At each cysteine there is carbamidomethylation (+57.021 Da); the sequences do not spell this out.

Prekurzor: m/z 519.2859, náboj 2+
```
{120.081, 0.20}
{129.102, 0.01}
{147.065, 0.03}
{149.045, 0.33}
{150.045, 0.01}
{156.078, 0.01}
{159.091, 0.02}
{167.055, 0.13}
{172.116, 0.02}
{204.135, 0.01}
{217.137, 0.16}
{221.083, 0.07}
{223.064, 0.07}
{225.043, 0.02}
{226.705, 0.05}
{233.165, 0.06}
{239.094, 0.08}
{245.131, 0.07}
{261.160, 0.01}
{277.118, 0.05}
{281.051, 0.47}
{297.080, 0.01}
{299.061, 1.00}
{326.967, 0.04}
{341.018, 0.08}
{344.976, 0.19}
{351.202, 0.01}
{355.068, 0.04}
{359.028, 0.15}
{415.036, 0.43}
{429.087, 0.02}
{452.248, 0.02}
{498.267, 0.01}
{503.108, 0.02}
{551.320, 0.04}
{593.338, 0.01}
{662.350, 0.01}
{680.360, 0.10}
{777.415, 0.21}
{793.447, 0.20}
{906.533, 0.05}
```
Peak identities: 204.135 is y(2) +GK, 351.202 is y(3) +F, 452.248 is y(4) +T, 551.320 is y(5) +V, 680.360 is y(6) +E, 793.447 is y(7) +L, 906.533 is y(8) +L, 245.131 is b(2) +ML, 129.102 is y(1)-H2O, 662.350 is y(6)-H2O, 217.137 is a(2), 120.081 is imm. F
Assignment: MLLEVTFGK
Estimated probability: 90%
Calculated monoisotopic mass: 1036.5627 Da | Precursor mass error: -5.3 ppm | Observed mass: 1036.557 Da | Order taken from the database: G8-K9

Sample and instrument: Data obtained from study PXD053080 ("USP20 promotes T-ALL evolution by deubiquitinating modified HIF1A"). organism=Homo sapiens. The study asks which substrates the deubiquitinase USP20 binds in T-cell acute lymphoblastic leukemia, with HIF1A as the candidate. Experimental condition: material: cell lysate immunoprecipitate; genotype: USP20-Flag overexpression; treatment: anti-Flag (USP20-Flag) pull-down. Protease used: trypsin. The spectra were recorded on Orbitrap Exploris 480. These are deconvoluted peaks, so an ion of higher charge, the precursor included, can appear at its 1+ m/z.